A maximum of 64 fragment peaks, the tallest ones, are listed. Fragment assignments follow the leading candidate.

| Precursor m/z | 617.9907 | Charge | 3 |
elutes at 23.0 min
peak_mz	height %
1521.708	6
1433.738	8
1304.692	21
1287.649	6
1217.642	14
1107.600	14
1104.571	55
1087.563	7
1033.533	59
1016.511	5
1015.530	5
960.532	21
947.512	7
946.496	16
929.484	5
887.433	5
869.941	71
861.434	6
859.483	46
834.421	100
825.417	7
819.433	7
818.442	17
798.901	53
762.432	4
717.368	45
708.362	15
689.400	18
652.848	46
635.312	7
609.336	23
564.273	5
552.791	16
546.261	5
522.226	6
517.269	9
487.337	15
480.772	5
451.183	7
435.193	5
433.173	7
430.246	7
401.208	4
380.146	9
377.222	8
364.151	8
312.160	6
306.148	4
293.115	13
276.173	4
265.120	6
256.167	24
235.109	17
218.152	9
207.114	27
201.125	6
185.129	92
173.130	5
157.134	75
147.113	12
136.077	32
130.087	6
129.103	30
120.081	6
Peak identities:
129.103 → y1-H2O
130.087 → y1-NH3
136.077 → imm. Y
147.113 → y1
157.134 → a2
185.129 → b2
201.125 → y2-NH3
207.114 → internal-AY-CO
218.152 → y2
235.109 → internal-AY
256.167 → b3
265.120 → internal-YE-CO
293.115 → internal-YE
306.148 → internal-AAY
364.151 → internal-AYE
380.146 → internal-YES
401.208 → y7-NH3 2+
435.193 → internal-AAYE
451.183 → internal-AYES
487.337 → y4
517.269 → y9 2+
552.791 → y10 2+
609.336 → y11 2+
635.312 → b6
652.848 → y12 2+
689.400 → y6
708.362 → y13-H2O 2+
717.368 → y13 2+
798.901 → y14 2+
818.442 → y7
819.433 → b8
825.417 → y15-H2O 2+
834.421 → y15 2+
861.434 → y16-NH3 2+
869.941 → y16 2+
929.484 → y8-NH3
946.496 → y8
1015.530 → y9-H2O
1016.511 → b10-H2O
1033.533 → y9
1104.571 → y10
1217.642 → y11
1287.649 → y12-NH3
1304.692 → y12
1433.738 → y13
1521.708 → b14
Putative IDs:
- IAAYESLASQESDRLAK, 99%
Modifications: none | Calculated monoisotopic mass: 1850.9374 Da | Matched intensity: 86% | Bonds covered: 15 of 16 | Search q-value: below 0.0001
Probable second peptide in the scan: KFTPAAANIFR, charge 2, m/z 618.35; its peaks: b2 276.173, b3 377.222, y7 762.432, y8 859.483, y9 960.532, y10 1107.600

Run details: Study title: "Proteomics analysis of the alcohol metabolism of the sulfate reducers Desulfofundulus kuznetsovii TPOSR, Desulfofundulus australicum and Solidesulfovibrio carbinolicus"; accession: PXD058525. Sample details: material: cells; genotype: wild type; treatment: electron donor: ethanol; dose: 20 mM; medium: sulfate basal medium with cobalt and vitamin B12; time: mid-exponential phase. For digestion, trypsin was used. Instrument: Orbitrap Exploris 480 (fragmentation by HCD).